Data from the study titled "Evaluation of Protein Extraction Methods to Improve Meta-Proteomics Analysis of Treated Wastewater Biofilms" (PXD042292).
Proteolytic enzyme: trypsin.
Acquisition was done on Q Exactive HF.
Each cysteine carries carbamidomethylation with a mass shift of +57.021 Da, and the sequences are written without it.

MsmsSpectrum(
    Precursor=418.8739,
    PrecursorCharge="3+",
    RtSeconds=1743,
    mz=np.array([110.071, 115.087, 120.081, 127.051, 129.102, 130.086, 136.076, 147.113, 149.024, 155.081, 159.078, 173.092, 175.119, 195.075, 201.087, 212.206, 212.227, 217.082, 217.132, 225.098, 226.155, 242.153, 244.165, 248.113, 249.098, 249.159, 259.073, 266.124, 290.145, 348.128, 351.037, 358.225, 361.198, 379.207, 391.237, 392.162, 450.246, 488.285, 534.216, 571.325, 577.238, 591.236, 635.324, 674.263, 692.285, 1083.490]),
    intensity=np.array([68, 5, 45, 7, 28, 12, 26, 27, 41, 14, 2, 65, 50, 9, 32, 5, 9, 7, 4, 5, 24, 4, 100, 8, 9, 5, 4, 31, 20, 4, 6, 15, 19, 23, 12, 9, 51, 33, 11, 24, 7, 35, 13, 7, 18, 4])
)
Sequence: HQLALTGDEDR
ID confidence: 99%
Calculated monoisotopic mass: 1253.6000 Da | Precursor error: -0.1 ppm | Share of listed intensity explained: 34% | Bonds covered: 8 of 10 | Source protein: Aspartate--ammonia ligase (asnA, P63624) | Position in protein: 263-273 | Neutral mass: 1253.600 Da | Order not fixed by the main ion series: H1-Q2, D8-E9
Fragment matches:
110.071 → Imm-H
175.119 → y1
248.113 → b2-H2O
249.098 → b2-NH3
266.124 → b2
290.145 → y2
379.207 → b3
450.246 → b4
534.216 → y4
591.236 → y5
692.285 → y6